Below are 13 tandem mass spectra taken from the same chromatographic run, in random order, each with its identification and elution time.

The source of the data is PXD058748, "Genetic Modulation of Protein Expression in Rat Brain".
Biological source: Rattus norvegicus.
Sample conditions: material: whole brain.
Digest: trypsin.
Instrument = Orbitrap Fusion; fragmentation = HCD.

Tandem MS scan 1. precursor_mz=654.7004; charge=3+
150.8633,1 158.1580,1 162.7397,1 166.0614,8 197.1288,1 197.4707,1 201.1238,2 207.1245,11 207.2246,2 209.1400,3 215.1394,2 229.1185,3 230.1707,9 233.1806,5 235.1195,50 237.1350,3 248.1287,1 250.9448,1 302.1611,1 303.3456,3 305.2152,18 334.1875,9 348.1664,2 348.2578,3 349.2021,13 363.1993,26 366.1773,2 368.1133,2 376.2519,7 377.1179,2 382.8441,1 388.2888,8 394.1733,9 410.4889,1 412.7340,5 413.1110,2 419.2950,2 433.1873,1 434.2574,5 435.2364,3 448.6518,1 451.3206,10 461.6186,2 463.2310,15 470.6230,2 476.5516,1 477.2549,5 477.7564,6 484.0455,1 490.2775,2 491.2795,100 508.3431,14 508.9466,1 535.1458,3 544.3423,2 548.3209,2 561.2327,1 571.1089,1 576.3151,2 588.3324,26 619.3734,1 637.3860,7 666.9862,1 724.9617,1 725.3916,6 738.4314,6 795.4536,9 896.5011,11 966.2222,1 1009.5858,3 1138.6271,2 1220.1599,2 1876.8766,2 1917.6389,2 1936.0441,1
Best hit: (tmtpro)-ADPHVEITGTEGK(tmtpro)
Assignment confidence: 0.99
Marked peaks: 197.1288 -> internal-IT-H2O, 201.1238 -> internal-VE-CO, 207.1245 -> internal-PH-CO, 209.1400 -> internal-HV-CO, 215.1394 -> internal-IT, 229.1185 -> internal-VE, 235.1195 -> internal-PH, 237.1350 -> internal-HV, 305.2152 -> cleaved tag, 334.1875 -> internal-PHV, 348.1664 -> internal-HVE-H2O, 348.2578 -> a1, 363.1993 -> b4(2+), 366.1773 -> internal-HVE, 376.2519 -> b1, 412.7340 -> b5(2+), 451.3206 -> y1, 463.2310 -> internal-PHVE, 477.2549 -> b6(2+), 477.7564 -> b6(2+) iso1, 491.2795 -> b2, 508.3431 -> y2, 576.3151 -> internal-PHVEI, 588.3324 -> b3, 619.3734 -> y3-H2O, 637.3860 -> y3, 725.3916 -> b4, 738.4314 -> y4, 795.4536 -> y5, 896.5011 -> y6, 1009.5858 -> y7, 1138.6271 -> y8
tR = 74.6 min

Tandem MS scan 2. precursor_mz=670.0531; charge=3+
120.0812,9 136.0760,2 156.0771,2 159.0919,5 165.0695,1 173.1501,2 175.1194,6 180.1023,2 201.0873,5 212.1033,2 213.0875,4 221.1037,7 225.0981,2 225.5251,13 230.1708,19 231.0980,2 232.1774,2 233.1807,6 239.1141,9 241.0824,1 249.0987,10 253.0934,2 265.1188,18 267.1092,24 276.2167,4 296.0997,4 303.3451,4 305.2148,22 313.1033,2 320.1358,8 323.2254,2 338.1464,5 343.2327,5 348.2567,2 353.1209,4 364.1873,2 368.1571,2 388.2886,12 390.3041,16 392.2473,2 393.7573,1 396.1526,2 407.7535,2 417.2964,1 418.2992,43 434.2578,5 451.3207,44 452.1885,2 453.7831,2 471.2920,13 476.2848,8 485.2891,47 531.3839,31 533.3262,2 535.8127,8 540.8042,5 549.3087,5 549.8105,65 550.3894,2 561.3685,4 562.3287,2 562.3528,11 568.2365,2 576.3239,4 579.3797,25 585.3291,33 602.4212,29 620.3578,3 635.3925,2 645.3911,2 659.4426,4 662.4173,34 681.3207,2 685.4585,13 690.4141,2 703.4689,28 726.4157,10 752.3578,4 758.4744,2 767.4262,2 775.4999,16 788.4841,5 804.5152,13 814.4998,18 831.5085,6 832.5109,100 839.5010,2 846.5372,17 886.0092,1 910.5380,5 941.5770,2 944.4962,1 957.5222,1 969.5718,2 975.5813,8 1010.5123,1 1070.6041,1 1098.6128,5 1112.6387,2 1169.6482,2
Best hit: (tmtpro)-ILATEHEALM(ox)QK(tmtpro)
Assignment confidence: 0.99
Marked peaks: 201.0873 -> internal-EA, 213.0875 -> internal-TE-H2O, 231.0980 -> internal-TE, 239.1141 -> internal-EH-CO, 249.0987 -> internal-EH-H2O, 267.1092 -> internal-EH, 305.2148 -> cleaved tag, 320.1358 -> internal-HEA-H2O, 338.1464 -> internal-HEA, 368.1571 -> internal-TEH, 390.3041 -> a1, 396.1526 -> internal-EHE, 418.2992 -> b1, 451.3207 -> y1, 476.2848 -> b6-H2O(2+), 485.2891 -> b6(2+), 531.3839 -> b2, 540.8042 -> b7-H2O(2+), 549.8105 -> b7(2+), 561.3685 -> y2-H2O, 562.3528 -> y2-NH3, 576.3239 -> b8-H2O(2+), 579.3797 -> y2, 585.3291 -> b8(2+), 602.4212 -> b3, 662.4173 -> y3-CH4SO, 685.4585 -> b4-H2O, 703.4689 -> b4, 726.4157 -> y3, 775.4999 -> y4-CH4SO, 804.5152 -> a5, 814.4998 -> b5-H2O, 832.5109 -> b5, 839.5010 -> y4, 846.5372 -> y5-CH4SO, 910.5380 -> y5, 941.5770 -> a6, 969.5718 -> b6, 975.5813 -> y6-CH4SO, 1098.6128 -> b7, 1112.6387 -> y7-CH4SO, 1169.6482 -> b8
tR = 92.2 min

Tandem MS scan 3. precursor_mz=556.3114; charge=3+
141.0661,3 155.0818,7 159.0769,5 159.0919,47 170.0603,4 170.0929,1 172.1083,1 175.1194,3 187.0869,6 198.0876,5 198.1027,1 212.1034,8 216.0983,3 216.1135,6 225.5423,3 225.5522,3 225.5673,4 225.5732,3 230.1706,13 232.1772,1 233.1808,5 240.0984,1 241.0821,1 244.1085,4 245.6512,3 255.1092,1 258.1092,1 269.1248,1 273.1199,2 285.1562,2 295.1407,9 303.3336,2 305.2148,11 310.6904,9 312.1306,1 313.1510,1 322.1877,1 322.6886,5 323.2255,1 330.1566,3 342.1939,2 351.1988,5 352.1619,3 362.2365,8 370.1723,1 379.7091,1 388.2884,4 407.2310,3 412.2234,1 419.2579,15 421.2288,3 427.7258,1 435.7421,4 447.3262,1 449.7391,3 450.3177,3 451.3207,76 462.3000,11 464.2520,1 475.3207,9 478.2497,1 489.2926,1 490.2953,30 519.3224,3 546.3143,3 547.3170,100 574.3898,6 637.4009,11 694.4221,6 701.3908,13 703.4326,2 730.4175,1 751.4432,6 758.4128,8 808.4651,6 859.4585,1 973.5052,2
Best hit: (tmtpro)-GGAGPGGTGGGWK(tmtpro)
Assignment confidence: 0.99
Marked peaks: 141.0661 -> internal-GT-H2O, 155.0818 -> internal-GP, 159.0769 -> internal-GT, 159.0919 -> Imm-W, 198.0876 -> internal-GGT-H2O, 212.1034 -> internal-GPG, 216.0983 -> internal-GGT, 216.1135 -> internal-GW-CO, 244.1085 -> internal-GW, 269.1248 -> internal-GPGG, 273.1199 -> internal-GGTG, 305.2148 -> cleaved tag, 310.6904 -> y2-NH3(2+), 313.1510 -> internal-PGGT, 362.2365 -> b1, 370.1723 -> internal-PGGTG, 419.2579 -> b2, 451.3207 -> y1, 462.3000 -> a3, 490.2953 -> b3, 519.3224 -> a4, 547.3170 -> b4, 637.4009 -> y2, 694.4221 -> y3, 701.3908 -> b6, 730.4175 -> a7, 751.4432 -> y4, 758.4128 -> b7, 808.4651 -> y5, 859.4585 -> b8, 973.5052 -> b10
tR = 68.5 min

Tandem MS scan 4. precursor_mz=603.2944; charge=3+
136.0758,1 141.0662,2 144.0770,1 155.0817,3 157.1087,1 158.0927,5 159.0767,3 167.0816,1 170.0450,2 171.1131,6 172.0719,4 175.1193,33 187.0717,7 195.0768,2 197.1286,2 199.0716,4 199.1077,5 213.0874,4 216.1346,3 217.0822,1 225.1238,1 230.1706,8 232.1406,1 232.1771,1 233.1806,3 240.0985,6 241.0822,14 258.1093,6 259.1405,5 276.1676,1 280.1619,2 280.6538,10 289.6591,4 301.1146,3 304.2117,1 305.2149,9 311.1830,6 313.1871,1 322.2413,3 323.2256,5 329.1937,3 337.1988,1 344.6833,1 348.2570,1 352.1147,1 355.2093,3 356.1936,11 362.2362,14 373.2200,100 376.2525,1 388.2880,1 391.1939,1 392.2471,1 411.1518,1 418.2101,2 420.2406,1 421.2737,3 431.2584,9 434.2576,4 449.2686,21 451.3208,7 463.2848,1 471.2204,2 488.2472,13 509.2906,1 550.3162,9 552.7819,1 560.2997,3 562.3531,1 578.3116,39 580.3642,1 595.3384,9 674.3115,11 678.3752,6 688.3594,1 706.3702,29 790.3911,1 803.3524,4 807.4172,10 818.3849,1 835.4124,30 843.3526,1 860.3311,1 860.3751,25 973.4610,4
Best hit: (tmtpro)-GSEQELGEADDPTR
Assignment confidence: 0.99
Marked peaks: 157.1087 -> y1-H2O, 158.0927 -> y1-NH3, 159.0767 -> internal-GE-CO, 171.1131 -> internal-LG, 175.1193 -> y1, 187.0717 -> internal-GE, 199.0716 -> internal-SE-H2O, 199.1077 -> internal-PT, 213.0874 -> internal-DP, 217.0822 -> internal-SE, 240.0985 -> internal-EQ-H2O, 258.1093 -> internal-EQ, 259.1405 -> y2-NH3, 276.1676 -> y2, 305.2149 -> cleaved tag, 355.2093 -> y3-H2O, 356.1936 -> y3-NH3, 362.2362 -> b1, 373.2200 -> y3, 421.2737 -> a2, 431.2584 -> b2-H2O, 449.2686 -> b2, 471.2204 -> y4-NH3, 488.2472 -> y4, 550.3162 -> a3, 560.2997 -> b3-H2O, 578.3116 -> b3, 674.3115 -> y6, 678.3752 -> a4, 688.3594 -> b4-H2O, 706.3702 -> b4, 803.3524 -> y7, 807.4172 -> a5, 818.3849 -> b5-NH3, 835.4124 -> b5, 843.3526 -> y8-NH3, 860.3751 -> y8, 973.4610 -> y9
tR = 52.0 min

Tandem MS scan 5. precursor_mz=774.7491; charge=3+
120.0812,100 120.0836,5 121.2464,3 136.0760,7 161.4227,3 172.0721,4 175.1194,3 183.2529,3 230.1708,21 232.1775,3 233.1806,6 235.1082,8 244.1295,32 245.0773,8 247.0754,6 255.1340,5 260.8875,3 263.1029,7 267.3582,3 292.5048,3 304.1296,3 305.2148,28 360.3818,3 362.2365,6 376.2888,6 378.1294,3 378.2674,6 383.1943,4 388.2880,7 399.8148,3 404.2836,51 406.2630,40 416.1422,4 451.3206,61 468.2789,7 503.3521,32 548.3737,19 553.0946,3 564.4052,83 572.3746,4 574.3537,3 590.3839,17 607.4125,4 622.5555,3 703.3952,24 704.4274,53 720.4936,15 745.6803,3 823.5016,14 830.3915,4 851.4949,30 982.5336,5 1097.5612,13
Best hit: (tmtpro)-VVSNFMDFDENGVLK(tmtpro)
Assignment confidence: 0.99
Marked peaks: 120.0812 -> Imm-F, 172.0721 -> internal-NG, 235.1082 -> internal-DF-CO, 245.0773 -> internal-DE, 247.0754 -> internal-MD, 263.1029 -> internal-DF, 305.2148 -> cleaved tag, 376.2888 -> a1, 378.1294 -> internal-DFD, 404.2836 -> b1, 416.1422 -> internal-DENG, 451.3206 -> y1, 503.3521 -> b2, 564.4052 -> y2, 572.3746 -> b3-H2O, 590.3839 -> b3, 704.4274 -> b4, 720.4936 -> y4, 823.5016 -> a5, 851.4949 -> b5, 982.5336 -> b6, 1097.5612 -> b7
tR = 109.4 min

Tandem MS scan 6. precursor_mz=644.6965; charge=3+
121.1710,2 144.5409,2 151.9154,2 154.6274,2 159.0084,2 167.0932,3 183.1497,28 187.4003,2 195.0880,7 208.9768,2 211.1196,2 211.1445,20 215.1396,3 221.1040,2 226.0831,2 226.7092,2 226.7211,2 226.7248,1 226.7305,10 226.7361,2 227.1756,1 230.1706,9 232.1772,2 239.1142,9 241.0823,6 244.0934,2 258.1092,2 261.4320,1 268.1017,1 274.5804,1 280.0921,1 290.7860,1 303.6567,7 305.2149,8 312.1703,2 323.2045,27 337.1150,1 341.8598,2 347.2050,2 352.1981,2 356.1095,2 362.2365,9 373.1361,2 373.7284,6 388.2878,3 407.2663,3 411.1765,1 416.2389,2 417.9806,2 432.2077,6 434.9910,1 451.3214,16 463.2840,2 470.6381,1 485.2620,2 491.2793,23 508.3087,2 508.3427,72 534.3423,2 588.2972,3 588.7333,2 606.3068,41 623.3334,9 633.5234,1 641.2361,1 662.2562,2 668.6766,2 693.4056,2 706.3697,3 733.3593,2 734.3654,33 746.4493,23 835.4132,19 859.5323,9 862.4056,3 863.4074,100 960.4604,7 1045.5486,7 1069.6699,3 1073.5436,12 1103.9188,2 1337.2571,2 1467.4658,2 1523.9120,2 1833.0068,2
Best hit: (tmtpro)-GEDQEPIITHGK(tmtpro)
Assignment confidence: 0.99
Marked peaks: 167.0932 -> internal-HG-CO, 183.1497 -> internal-PI-CO, 195.0880 -> internal-HG, 211.1196 -> internal-TH-CO, 211.1445 -> internal-PI, 215.1396 -> internal-IT, 221.1040 -> internal-TH-H2O, 227.1756 -> internal-II, 239.1142 -> internal-TH, 244.0934 -> internal-DQ, 258.1092 -> internal-QE, 305.2149 -> cleaved tag, 323.2045 -> y3(2+), 352.1981 -> internal-ITH, 362.2365 -> b1, 373.1361 -> internal-EDQ, 373.7284 -> y4(2+), 451.3214 -> y1, 463.2840 -> a2, 491.2793 -> b2, 508.3427 -> y2, 588.2972 -> b3-H2O, 606.3068 -> b3, 706.3697 -> a4, 734.3654 -> b4, 746.4493 -> y4, 835.4132 -> a5, 859.5323 -> y5, 863.4074 -> b5, 960.4604 -> b6, 1045.5486 -> a7, 1069.6699 -> y7, 1073.5436 -> b7
tR = 65.9 min

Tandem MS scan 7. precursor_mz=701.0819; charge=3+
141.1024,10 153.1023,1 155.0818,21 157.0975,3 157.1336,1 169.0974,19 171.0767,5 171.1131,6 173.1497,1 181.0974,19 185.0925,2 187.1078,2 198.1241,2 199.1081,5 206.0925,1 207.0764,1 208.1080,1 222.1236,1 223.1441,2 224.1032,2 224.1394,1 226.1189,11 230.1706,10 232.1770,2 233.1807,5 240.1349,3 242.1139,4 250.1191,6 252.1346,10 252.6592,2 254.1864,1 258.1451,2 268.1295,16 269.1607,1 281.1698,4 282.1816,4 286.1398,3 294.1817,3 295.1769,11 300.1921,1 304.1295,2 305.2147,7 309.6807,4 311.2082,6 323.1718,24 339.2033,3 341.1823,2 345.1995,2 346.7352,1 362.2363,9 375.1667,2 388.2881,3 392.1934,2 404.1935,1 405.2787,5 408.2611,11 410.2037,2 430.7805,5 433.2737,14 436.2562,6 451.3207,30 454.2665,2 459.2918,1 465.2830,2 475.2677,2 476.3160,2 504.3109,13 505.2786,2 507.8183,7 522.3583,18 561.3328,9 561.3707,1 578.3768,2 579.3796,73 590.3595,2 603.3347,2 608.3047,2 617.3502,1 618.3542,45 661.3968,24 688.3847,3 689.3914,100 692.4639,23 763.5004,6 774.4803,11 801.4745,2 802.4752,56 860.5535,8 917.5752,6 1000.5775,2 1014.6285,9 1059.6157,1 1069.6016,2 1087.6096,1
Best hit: (tmtpro)-GAAGGALPTSPGPALGAK(tmtpro)
Assignment confidence: 0.99
Marked peaks: 141.1024 -> internal-PA-CO, 155.0818 -> internal-PG, 157.0975 -> internal-SP-CO, 169.0974 -> internal-PA, 171.1131 -> internal-LG, 181.0974 -> internal-PT-H2O, 185.0925 -> internal-SP, 199.1081 -> internal-PT, 224.1032 -> internal-SPG-H2O, 226.1189 -> internal-GPA, 242.1139 -> internal-SPG, 252.1346 -> internal-PGP, 268.1295 -> internal-PTS-H2O, 282.1816 -> internal-ALP, 286.1398 -> internal-PTS, 305.2147 -> cleaved tag, 323.1718 -> internal-PGPA, 339.2033 -> internal-GALP, 346.7352 -> y4(2+), 362.2363 -> b1, 405.2787 -> a2, 430.7805 -> y6(2+), 433.2737 -> b2, 436.2562 -> internal-PGPAL, 451.3207 -> y1, 459.2918 -> y7(2+), 476.3160 -> a3, 504.3109 -> b3, 507.8183 -> y8(2+), 522.3583 -> y2, 561.3328 -> b4, 561.3707 -> y3-H2O, 579.3796 -> y3, 590.3595 -> a5, 618.3542 -> b5, 661.3968 -> a6, 689.3914 -> b6, 692.4639 -> y4, 763.5004 -> y5, 774.4803 -> a7, 802.4752 -> b7, 860.5535 -> y6, 917.5752 -> y7, 1000.5775 -> b9, 1014.6285 -> y8, 1059.6157 -> a10, 1069.6016 -> b10-H2O, 1087.6096 -> b10
tR = 97.7 min

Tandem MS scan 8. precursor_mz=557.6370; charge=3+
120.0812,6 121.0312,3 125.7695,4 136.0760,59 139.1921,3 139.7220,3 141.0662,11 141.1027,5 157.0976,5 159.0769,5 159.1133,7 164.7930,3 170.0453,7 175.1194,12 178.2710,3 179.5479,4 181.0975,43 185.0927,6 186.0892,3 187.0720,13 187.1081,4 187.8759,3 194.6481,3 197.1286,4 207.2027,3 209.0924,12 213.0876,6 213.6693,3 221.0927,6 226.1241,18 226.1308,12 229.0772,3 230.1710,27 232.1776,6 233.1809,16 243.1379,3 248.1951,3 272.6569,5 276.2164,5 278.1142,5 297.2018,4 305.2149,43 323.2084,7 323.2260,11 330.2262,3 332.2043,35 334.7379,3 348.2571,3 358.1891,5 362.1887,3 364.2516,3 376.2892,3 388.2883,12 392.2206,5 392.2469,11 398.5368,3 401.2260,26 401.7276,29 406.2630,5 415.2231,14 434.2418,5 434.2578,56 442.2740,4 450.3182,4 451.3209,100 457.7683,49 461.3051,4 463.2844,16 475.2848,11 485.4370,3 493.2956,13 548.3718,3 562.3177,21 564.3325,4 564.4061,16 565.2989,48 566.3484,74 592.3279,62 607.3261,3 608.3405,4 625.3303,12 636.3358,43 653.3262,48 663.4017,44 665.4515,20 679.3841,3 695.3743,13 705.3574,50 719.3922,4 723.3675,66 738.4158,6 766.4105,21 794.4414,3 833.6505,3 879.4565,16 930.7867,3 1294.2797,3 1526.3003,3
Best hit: (tmtpro)-EMASVGEPDK(tmtpro)
Assignment confidence: 0.99
Marked peaks: 305.2149 -> cleaved tag, 332.2043 -> y3(2+), 406.2630 -> a1, 434.2578 -> b1, 451.3209 -> y1, 565.2989 -> b2, 566.3484 -> y2, 608.3405 -> a3, 636.3358 -> b3, 663.4017 -> y3, 695.3743 -> a4, 705.3574 -> b4-H2O, 723.3675 -> b4, 879.4565 -> b6
tR = 74.8 min

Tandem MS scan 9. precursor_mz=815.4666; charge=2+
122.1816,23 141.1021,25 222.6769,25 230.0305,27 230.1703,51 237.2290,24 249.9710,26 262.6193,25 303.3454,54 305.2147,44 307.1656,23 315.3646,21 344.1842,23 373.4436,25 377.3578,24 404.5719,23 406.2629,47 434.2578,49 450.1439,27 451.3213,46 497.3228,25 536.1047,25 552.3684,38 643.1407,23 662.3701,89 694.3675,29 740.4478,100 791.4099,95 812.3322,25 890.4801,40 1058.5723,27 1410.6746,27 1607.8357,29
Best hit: (tmtpro)-ELDEVTSTK(tmtpro)
Assignment confidence: 0.99
Marked peaks: 305.2147 -> cleaved tag, 406.2629 -> a1, 434.2578 -> b1, 451.3213 -> y1, 552.3684 -> y2, 662.3701 -> b3, 740.4478 -> y4, 791.4099 -> b4, 890.4801 -> b5
tR = 83.6 min

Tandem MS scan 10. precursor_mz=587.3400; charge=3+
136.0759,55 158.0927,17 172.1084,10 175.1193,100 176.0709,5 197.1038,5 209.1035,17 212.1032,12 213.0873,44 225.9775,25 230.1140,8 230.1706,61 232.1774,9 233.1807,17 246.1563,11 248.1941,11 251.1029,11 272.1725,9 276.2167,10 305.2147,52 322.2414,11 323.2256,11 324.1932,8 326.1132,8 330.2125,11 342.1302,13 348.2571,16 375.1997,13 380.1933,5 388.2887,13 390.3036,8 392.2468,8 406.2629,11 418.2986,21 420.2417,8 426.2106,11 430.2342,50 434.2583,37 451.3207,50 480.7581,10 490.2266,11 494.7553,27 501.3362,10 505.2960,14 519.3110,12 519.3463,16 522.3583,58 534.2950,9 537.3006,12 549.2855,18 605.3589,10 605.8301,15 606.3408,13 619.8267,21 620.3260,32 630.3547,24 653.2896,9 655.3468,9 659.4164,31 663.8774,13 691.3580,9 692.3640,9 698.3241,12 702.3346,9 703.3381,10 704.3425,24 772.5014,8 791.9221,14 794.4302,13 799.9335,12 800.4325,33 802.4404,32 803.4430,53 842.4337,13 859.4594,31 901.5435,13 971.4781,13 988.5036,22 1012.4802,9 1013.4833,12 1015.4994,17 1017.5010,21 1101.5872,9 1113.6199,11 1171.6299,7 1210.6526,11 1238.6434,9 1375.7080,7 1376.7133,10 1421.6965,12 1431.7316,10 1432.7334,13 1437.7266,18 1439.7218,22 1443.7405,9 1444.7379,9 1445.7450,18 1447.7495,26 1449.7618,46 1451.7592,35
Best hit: (tmtpro)-EGRPDEIHAK(tmtpro)
Assignment confidence: 0.99
Marked peaks: 305.2147 -> cleaved tag, 324.1932 -> b3(2+), 330.2125 -> y3(2+), 342.1302 -> internal-PDE, 380.1933 -> internal-EIH, 406.2629 -> a1, 426.2106 -> internal-GRPD, 430.2342 -> b5(2+), 434.2583 -> b1, 451.3207 -> y1, 494.7553 -> b6(2+), 522.3583 -> y2, 619.8267 -> b8(2+), 620.3260 -> b8(2+) iso1, 630.3547 -> b3-NH3, 655.3468 -> b9(2+), 659.4164 -> y3, 663.8774 -> y9(2+), 772.5014 -> y4, 842.4337 -> b5-NH3, 859.4594 -> b5, 901.5435 -> y5, 971.4781 -> b6-NH3, 988.5036 -> b6, 1101.5872 -> b7, 1113.6199 -> y7, 1210.6526 -> a8, 1238.6434 -> b8
tR = 42.5 min

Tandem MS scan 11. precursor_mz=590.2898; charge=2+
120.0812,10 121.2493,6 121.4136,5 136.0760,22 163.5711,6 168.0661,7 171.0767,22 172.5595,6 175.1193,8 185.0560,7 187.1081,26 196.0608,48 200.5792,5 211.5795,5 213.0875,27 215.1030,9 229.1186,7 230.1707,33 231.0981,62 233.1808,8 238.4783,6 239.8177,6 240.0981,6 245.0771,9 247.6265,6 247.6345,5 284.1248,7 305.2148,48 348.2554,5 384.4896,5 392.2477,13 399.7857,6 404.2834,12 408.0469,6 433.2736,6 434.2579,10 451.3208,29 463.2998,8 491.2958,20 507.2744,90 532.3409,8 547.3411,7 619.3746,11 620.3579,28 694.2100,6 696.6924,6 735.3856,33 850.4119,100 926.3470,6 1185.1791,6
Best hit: (tmtpro)-SDLDDVDP
Assignment confidence: 0.98
Marked peaks: 187.1081 -> internal-DV-CO, 213.0875 -> y2-H2O, 215.1030 -> internal-DV, 229.1186 -> internal-DL, 231.0981 -> y2, 305.2148 -> cleaved tag, 392.2477 -> b1, 507.2744 -> b2, 620.3579 -> b3, 735.3856 -> b4, 850.4119 -> b5
tR = 81.4 min

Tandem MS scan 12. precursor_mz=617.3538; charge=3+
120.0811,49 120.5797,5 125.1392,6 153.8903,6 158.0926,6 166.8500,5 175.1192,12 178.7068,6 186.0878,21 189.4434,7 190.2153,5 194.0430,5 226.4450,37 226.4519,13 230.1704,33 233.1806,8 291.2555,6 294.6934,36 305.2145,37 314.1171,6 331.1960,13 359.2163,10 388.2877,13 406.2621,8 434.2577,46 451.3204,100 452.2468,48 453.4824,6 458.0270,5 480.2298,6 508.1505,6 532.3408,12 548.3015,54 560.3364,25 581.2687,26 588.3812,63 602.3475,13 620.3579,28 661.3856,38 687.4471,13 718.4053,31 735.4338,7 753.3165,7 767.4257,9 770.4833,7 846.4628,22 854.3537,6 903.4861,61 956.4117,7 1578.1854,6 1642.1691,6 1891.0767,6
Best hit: (tmtpro)-ENLGQGIM(ox)VHK(tmtpro)
Assignment confidence: 0.99
Marked peaks: 158.0926 -> internal-GQ-CO, 186.0878 -> internal-GQ, 294.6934 -> y2(2+), 305.2145 -> cleaved tag, 406.2621 -> a1, 434.2577 -> b1, 451.3204 -> y1, 548.3015 -> b2, 588.3812 -> y2, 661.3856 -> b3, 687.4471 -> y3, 718.4053 -> b4, 770.4833 -> y4-CH4SO, 846.4628 -> b5, 903.4861 -> b6
tR = 80.6 min

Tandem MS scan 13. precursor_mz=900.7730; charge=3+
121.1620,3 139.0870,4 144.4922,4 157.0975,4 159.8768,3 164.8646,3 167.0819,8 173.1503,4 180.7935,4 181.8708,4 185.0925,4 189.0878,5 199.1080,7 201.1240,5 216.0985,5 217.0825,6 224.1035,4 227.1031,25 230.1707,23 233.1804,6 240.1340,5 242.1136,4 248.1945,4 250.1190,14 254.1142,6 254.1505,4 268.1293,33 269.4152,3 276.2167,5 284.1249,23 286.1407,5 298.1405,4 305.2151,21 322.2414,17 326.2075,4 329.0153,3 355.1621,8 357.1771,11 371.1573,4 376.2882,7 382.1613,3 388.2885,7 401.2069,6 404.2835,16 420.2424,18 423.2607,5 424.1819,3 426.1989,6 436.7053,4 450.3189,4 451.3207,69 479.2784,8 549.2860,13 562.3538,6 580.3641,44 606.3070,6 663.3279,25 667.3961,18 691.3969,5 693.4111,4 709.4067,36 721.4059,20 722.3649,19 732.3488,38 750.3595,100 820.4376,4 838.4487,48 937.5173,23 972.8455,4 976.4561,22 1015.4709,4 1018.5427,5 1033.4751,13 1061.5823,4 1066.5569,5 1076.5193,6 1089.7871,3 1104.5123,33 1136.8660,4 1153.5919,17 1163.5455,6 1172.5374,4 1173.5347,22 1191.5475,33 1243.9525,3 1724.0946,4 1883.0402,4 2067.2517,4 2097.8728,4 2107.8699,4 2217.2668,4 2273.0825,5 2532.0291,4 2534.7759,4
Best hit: (tmtpro)-DEGGSPEGASPSTASEVEEEK(tmtpro)
Assignment confidence: 0.99
Marked peaks: 157.0975 -> internal-SP-CO, 167.0819 -> internal-SP-H2O, 185.0925 -> internal-SP, 189.0878 -> internal-ST, 199.1080 -> internal-PE-CO, 216.0985 -> internal-GAS, 217.0825 -> internal-SE, 224.1035 -> internal-GSP-H2O, 227.1031 -> internal-PE, 242.1136 -> internal-GSP, 268.1293 -> internal-PST-H2O, 284.1249 -> internal-PEG, 286.1407 -> internal-PST, 305.2151 -> cleaved tag, 355.1621 -> internal-PEGA, 357.1771 -> internal-PSTA, 371.1573 -> internal-GSPE, 420.2424 -> b1, 451.3207 -> y1, 549.2860 -> b2, 562.3538 -> y2-H2O, 580.3641 -> y2, 606.3070 -> b3, 663.3279 -> b4, 691.3969 -> y3-H2O, 709.4067 -> y3, 722.3649 -> a5, 732.3488 -> b5-H2O, 750.3595 -> b5, 820.4376 -> y4-H2O, 838.4487 -> y4, 937.5173 -> y5, 976.4561 -> b7, 1015.4709 -> b8-H2O, 1033.4751 -> b8, 1066.5569 -> y6, 1076.5193 -> y19(2+), 1104.5123 -> b9, 1153.5919 -> y7, 1163.5455 -> a10, 1173.5347 -> b10-H2O, 1191.5475 -> b10
tR = 74.9 min